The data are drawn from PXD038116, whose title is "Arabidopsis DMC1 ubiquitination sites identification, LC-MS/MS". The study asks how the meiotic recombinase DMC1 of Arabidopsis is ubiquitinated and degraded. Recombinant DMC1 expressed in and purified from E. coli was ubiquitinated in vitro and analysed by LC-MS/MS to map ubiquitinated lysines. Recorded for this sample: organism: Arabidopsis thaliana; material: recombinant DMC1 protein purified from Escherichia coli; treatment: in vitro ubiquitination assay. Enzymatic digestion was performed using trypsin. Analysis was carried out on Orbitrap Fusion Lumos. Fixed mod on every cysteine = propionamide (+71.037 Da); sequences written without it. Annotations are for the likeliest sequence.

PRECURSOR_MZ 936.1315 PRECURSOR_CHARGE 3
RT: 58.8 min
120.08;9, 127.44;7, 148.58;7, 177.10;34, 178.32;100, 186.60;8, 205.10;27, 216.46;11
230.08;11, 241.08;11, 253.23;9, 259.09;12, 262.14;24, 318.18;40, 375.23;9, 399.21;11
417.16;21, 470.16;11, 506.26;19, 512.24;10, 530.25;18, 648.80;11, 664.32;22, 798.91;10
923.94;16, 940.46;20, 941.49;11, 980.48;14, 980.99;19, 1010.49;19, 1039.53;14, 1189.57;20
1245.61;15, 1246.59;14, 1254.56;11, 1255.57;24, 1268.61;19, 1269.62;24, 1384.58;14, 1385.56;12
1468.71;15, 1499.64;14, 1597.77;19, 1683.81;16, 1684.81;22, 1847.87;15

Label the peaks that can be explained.
120.08 [immonium F], 177.10 [a2], 205.10 [b2], 262.14 [y2], 318.18 [b3], 417.16 [int. DDSV], 664.32 [y5], 923.94 [y16++], 940.46 [y7], 980.48 [y17++], 1039.53 [y8], 1268.61 [y10], 1269.62 [y10 isotope], 1468.71 [y12], 1683.81 [y15], 1684.81 [y15 isotope]

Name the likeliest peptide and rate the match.
GFIIDDSVLYSGASLNDVYLHQHDK (prob. 0.99)

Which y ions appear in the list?
y2, y5, y7, y8, y10, y12, y15, y16 and y17.